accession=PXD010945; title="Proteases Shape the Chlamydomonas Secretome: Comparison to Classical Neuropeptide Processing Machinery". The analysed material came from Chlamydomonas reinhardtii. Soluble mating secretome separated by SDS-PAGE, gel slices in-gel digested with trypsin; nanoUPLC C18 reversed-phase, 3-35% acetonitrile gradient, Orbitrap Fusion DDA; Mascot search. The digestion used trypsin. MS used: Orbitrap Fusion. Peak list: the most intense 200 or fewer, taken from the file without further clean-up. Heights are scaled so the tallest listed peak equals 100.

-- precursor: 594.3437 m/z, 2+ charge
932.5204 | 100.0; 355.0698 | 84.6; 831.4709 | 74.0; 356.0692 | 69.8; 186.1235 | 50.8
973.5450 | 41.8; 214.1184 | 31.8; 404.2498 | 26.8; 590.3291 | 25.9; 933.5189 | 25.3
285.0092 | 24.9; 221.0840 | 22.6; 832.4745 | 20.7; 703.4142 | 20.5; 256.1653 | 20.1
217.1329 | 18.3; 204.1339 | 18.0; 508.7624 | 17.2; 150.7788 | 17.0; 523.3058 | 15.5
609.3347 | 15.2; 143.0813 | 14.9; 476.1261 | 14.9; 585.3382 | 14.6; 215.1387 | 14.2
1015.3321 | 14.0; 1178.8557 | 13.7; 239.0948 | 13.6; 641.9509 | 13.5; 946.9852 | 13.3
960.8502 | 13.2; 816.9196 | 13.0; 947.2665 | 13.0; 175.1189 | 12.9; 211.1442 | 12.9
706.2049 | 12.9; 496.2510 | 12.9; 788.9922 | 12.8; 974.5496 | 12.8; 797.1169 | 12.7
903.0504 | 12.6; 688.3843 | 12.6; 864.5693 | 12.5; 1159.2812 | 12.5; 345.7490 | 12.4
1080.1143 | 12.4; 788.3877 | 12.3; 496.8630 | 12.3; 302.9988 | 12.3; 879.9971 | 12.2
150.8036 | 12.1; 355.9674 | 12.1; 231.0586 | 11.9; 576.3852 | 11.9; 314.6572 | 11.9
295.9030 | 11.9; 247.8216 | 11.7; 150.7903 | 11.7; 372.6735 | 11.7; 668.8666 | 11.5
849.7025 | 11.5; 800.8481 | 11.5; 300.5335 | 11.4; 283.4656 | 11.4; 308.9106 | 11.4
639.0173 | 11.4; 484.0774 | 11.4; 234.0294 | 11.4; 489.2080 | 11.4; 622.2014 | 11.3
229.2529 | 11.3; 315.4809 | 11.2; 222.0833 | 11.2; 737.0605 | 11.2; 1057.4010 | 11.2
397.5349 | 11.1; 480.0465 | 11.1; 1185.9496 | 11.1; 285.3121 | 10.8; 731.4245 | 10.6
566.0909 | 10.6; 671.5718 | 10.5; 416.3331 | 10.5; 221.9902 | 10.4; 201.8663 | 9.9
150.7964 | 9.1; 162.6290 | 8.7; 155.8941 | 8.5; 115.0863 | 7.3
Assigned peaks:
204.1339  y2+ +GK
404.2498  y4+ +SI
590.3291  y5+ +W
703.4142  y6+ +L
831.4709  y8+ +GA
932.5204  y9+ +T
523.3058  y10++ +L
143.0813  b2+ +AA
256.1653  b3+ +L
186.1235  y2-H2O+
115.0863  a2+
585.3382  parent-H2O++
832.4745  y8+ iso1
933.5189  y9+ iso1
Candidate: AALTGALWSIGK
Posterior probability: 99%
PTMs: none
Theoretical neutral mass: 1186.6710 Da
Share of listed intensity explained: 28%
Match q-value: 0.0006
Organism: Chlamydomonas reinhardtii